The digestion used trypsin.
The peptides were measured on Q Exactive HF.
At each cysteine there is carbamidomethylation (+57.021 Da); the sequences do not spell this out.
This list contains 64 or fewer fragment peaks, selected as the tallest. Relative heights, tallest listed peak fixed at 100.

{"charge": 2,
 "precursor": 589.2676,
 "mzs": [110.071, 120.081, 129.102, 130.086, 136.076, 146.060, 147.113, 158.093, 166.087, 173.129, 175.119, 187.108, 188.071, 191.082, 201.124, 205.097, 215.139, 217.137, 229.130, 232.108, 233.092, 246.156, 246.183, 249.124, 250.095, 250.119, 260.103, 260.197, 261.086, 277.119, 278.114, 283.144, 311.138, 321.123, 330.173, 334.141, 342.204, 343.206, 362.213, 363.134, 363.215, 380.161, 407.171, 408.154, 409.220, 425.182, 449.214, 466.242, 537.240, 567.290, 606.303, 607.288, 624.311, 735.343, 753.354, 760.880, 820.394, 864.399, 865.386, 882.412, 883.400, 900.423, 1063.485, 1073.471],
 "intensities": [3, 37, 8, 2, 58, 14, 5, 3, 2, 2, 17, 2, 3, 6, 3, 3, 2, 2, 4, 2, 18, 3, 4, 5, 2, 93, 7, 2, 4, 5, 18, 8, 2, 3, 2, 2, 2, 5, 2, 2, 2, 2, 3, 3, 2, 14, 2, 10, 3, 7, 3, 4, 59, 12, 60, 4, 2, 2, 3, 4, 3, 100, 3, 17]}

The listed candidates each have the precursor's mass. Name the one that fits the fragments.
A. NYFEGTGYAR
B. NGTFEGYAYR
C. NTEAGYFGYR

NYFEGTGYAR, candidate A.

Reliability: 0.99
Annotation: 120.081: immonium F, 136.076: immonium Y, 158.093: y1-NH3, 175.119: y1, 229.130: y2-NH3, 246.156: y2, 249.124: FE-CO internal, 250.119: a2, 260.103: b2-H2O, 261.086: b2-NH3, 277.119: FE internal, 278.114: b2, 283.144: YF-CO internal, 311.138: YF internal, 334.141: FEG internal, 407.171: b3-H2O, 408.154: b3-NH3, 409.220: y3, 425.182: b3, 449.214: y4-NH3, 466.242: y4, 567.290: y5, 606.303: y6-H2O, 607.288: y6-NH3, 624.311: y6, 735.343: y7-H2O, 753.354: y7, 882.412: y8-H2O, 883.400: y8-NH3, 900.423: y8, 1063.485: y9